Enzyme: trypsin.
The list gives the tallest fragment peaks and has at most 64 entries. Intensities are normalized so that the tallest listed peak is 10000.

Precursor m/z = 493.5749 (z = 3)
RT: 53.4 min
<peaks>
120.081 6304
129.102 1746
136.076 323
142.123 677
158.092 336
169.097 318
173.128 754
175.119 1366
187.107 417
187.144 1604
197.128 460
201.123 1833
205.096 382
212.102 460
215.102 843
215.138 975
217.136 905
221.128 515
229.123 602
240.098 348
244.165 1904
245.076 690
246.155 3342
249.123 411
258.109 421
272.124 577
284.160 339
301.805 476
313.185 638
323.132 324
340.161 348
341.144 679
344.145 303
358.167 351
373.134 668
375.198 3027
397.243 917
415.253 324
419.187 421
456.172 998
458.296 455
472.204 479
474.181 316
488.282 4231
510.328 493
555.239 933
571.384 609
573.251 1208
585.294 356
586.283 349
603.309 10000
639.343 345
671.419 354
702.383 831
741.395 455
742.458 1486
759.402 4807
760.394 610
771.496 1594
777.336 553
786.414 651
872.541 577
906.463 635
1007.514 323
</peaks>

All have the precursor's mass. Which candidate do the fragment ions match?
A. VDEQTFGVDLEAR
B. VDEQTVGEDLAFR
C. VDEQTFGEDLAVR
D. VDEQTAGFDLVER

VDEQTFGVDLEAR, choice A. Count the b and y ions that match: 14 for A, 7 for B, 10 for C and 7 for D.

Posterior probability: 0.99
Fragment matches: 120.081 immonium F, 158.092 y1-NH3, 175.119 y1, 187.107 a2, 205.096 internal-FG, 215.102 b2, 221.128 internal-TF-CO, 240.098 internal-EQ-H2O, 245.076 internal-DE, 246.155 y2, 249.123 internal-TF, 258.109 internal-EQ, 272.124 internal-GVD, 344.145 b3, 373.134 internal-DEQ, 375.198 y3, 472.204 b4, 474.181 internal-DEQT, 488.282 y4, 555.239 b5-H2O, 573.251 b5, 585.294 y5-H2O, 586.283 y5-NH3, 603.309 y5, 702.383 y6, 741.395 y7-H2O, 759.402 y7, 777.336 b7, 906.463 y8, 1007.514 y9